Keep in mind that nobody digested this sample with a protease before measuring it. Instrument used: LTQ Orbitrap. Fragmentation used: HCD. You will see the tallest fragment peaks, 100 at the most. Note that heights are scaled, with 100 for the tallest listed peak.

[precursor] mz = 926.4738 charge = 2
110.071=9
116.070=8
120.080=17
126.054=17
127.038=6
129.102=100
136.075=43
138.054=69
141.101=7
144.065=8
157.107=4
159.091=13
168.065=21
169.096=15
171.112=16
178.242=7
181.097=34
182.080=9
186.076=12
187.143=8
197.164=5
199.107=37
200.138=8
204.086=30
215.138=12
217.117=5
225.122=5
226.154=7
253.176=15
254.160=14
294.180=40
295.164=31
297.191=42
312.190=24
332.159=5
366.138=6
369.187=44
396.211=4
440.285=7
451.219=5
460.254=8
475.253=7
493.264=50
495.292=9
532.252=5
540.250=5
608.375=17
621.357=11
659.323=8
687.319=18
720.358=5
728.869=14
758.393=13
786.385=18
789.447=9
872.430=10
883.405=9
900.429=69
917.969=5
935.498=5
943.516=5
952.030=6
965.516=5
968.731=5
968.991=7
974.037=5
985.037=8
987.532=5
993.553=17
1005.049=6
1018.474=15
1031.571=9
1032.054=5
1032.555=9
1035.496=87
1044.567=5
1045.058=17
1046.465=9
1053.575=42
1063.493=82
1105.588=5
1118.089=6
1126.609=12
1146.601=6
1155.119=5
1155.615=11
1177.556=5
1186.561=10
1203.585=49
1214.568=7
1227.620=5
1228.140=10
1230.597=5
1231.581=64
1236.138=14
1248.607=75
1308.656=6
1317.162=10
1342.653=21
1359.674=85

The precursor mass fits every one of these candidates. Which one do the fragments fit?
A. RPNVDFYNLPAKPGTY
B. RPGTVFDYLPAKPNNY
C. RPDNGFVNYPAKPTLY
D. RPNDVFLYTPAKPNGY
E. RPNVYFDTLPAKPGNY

Select C (RPDNGFVNYPAKPTLY).

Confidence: 0.99
Fragment matches: immonium F 120.080, immonium Y 136.075, y1 182.080, b2 254.160, internal-PTL-H2O 294.180, y2 295.164, internal-PAK 297.191, internal-PTL 312.190, internal-YPA 332.159, b3 369.187, y3 396.211, internal-KPTL 440.285, internal-YPAK 460.254, y4-H2O 475.253, y4 493.264, internal-PAKPT 495.292, b9++ 532.252, b5 540.250, internal-PAKPTL 608.375, y5 621.357, a6 659.323, b6 687.319, b13-NH3++ 720.358, b13++ 728.869, a7 758.393, b7 786.385, y7 789.447, a8 872.430, b8-NH3 883.405, b8 900.429, a9 1035.496, b9-NH3 1046.465, b9 1063.493, a11 1203.585, b11 1231.581, b12-NH3 1342.653, b12 1359.674